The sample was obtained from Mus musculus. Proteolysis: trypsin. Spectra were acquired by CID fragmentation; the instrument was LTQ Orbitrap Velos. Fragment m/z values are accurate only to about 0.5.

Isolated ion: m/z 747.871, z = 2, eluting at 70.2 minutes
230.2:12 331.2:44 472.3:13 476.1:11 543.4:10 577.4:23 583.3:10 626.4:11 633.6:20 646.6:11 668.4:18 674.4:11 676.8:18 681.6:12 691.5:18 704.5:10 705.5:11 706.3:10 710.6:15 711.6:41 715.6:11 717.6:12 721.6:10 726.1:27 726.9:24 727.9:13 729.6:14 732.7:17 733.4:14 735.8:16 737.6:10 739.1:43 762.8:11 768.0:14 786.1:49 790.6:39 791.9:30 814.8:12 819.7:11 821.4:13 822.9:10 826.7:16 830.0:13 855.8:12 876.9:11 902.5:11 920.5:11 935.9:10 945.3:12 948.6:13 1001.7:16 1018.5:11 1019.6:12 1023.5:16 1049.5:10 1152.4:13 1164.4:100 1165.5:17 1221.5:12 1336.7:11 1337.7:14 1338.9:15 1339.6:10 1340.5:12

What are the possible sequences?
[+229.1629]-LEAMC[+125.0477]FDGVR [99%]

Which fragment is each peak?
y3 = 331.2 | b2 = 472.3 | b3 = 543.4 | b4 = 674.4 | precursor-H2O++ = 739.1 | y6 = 821.4 | b5 = 902.5 | y8 = 1023.5 | b6 = 1049.5 | y9 = 1152.4 | b7 = 1164.4 | b7 isotope = 1165.5 | b8 = 1221.5

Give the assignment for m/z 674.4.
That peak, m/z 674.4, is b4: the first 4 residues (LEAM), charge 1+.

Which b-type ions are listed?
b2, b3, b4, b5, b6, b7 and b8.

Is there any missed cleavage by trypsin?
No.

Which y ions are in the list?
y3, y6, y8 and y9.